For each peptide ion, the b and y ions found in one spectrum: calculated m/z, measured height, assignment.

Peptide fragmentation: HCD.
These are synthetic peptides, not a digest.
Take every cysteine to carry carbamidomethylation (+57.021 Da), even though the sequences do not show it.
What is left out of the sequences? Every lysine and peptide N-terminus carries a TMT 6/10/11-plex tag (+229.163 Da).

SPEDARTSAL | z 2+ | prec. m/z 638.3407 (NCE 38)
132.102	4	y1
203.139	6	y2
290.171	1	y3
317.202	49	b1
443.235	13	b6^2+
480.243	3	y9^2+
493.759	2	b7^2+
537.275	4	b8^2+
543.298	11	b3
547.320	2	y5
572.793	7	b9^2+
618.357	100	y6
658.325	80	b4
729.362	6	b5
733.384	5	y7
862.427	1	y8
959.479	19	y9

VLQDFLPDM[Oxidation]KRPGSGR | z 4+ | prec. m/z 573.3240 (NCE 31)
378.552	57	y8^3+
449.245	14	y10^3+
535.963	86	y12^3+
673.364	43	y10^2+
685.408	100	b4
832.477	43	b5
1157.640	29	b8

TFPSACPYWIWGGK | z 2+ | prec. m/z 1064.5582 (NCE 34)
331.218	52	b1
376.276	32	y1
433.297	23	y2
478.286	91	b2
490.319	64	y3
662.371	17	b4
676.398	100	y4
733.408	33	b5
789.482	44	y5
893.439	61	b6
975.561	27	y6
1153.555	18	b8
1235.677	57	y8
1339.634	23	b9
1452.718	18	b10
1650.830	24	y12

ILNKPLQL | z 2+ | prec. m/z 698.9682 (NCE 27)
260.160	4	y2
343.254	29	b1
456.338	14	b2
464.323	37	b4^2+
470.297	17	y4
569.392	35	b6^2+
570.381	5	b3
633.421	100	b7^2+
827.555	8	y5
927.639	16	b4
941.598	14	y6
1054.682	27	y7
1137.776	3	b6

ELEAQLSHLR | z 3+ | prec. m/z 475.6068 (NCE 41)
175.119	28	y1
213.135	10	y3^2+
256.651	4	y4^2+
288.203	15	y2
359.213	52	b1
425.262	16	y3
472.297	53	b2
477.262	1	y8^2+
512.294	50	y4
601.339	100	b3
625.378	27	y5
672.377	30	b4
753.437	5	y6
800.435	12	b5
824.474	3	y7

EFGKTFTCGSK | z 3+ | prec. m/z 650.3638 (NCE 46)
359.213	100	b1
376.276	55	y1
460.784	11	b4^2+
463.308	24	y2
506.281	38	b2
511.308	9	b5^2+
520.329	46	y3
563.303	26	b3
584.842	8	b6^2+
680.360	42	y4
715.381	4	b8^2+
722.405	4	y9^2+
781.408	37	y5
795.939	6	y10^2+
920.561	4	b4
928.476	24	y6
1029.524	18	y7